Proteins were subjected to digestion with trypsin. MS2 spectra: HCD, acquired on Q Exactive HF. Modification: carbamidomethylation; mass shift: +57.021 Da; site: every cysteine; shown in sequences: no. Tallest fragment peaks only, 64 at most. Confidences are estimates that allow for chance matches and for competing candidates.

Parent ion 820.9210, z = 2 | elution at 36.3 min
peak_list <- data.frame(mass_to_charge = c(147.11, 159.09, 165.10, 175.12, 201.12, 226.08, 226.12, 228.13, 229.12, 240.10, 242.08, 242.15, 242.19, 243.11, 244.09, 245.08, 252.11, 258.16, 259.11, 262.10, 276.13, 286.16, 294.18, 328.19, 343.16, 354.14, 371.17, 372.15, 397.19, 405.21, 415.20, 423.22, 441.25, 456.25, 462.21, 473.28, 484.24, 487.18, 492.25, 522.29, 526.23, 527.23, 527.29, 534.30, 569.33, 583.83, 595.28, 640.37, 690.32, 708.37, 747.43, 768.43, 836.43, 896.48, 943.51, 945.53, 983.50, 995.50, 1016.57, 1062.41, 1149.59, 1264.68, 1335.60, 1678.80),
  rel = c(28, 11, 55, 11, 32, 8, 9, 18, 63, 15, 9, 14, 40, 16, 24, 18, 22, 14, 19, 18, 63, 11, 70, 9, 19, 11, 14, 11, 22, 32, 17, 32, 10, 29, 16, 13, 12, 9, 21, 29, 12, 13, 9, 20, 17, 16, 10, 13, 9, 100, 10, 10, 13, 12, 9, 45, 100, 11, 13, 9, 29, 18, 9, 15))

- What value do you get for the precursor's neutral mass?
  It is 1639.827 Da, since (m/z − 1.00728) × 2 gives that value.

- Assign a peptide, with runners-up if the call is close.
  IDVQLAQQLQNQQD [almost certain]

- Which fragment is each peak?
  229.12 (b2) | 201.12 (a2) | 456.25 (b4) | 244.09 (y2-H2O) | 245.08 (y2-NH3) | 262.10 (y2) | 569.33 (b5) | 640.37 (b6) | 896.48 (b8) | 372.15 (y3-H2O) | 768.43 (b7) | 487.18 (y4-NH3)

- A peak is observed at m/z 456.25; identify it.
  The peak at m/z 456.25 is the ion b4, which here means the first 4 residues (IDVQ), charge 1+.

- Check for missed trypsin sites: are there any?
  Count: 0.

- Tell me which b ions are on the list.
  b2, b4, b5, b6, b7 and b8.